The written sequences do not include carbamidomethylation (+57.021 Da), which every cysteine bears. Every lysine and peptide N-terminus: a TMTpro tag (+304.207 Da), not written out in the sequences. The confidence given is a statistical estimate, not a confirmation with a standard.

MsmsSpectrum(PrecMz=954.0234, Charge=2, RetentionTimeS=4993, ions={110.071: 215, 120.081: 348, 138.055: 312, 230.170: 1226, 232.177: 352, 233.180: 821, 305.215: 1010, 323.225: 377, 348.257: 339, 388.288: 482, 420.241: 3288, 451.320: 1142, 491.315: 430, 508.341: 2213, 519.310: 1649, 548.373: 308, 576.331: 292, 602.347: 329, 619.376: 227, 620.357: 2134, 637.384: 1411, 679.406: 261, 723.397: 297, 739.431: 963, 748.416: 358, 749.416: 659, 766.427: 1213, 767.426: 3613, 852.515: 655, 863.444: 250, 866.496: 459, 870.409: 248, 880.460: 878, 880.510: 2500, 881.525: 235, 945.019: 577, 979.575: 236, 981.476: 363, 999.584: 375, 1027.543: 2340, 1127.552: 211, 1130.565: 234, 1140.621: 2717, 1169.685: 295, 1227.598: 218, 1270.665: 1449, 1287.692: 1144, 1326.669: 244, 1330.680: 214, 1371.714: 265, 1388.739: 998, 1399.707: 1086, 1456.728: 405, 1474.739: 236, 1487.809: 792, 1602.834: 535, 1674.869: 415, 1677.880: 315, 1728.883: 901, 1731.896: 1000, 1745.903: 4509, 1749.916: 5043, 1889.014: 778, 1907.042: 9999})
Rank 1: DVTFLFNEEGK - very high, 99%
Formula: C75[13C]14H137N15[15N]4O26; Calculated monoisotopic mass: 1906.0333 Da; Precursor error: -0.6 ppm; Matched intensity: 67%; Observed mass: 1906.032 Da; Residues whose order the peaks leave open: F6-N7
Interpreted peaks: y1 at 451.320, y2 at 508.341, y3 at 637.384, y4 at 766.427, y6 at 1027.543, y7 at 1140.621, y8 at 1287.692, y9 at 1388.739, y10 at 1487.809, b1 at 420.241, b2 at 519.310, b3 at 620.357, b4 at 767.426, b5 at 880.510, b8 at 1270.665, b9 at 1399.707, b10 at 1456.728, y3-H2O at 619.376, y4-H2O at 748.416, y5-NH3 at 863.444, y9-NH3 at 1371.714, b3-H2O at 602.347, b4-H2O at 749.416, a2 at 491.315, a4 at 739.431, a5 at 852.515, p-H2O 2+ at 945.019, p at 1907.042, F immonium at 120.081, intact tag at 305.215

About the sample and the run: Sample source (organism): Rattus norvegicus. Experimental condition: material: hippocampus; time: aged (70 weeks old at start); tmt mix: ethanol gavage and water gavage rats; fraction: 4. The peptides result from digestion with trypsin. These spectra were measured on Q Exactive HF.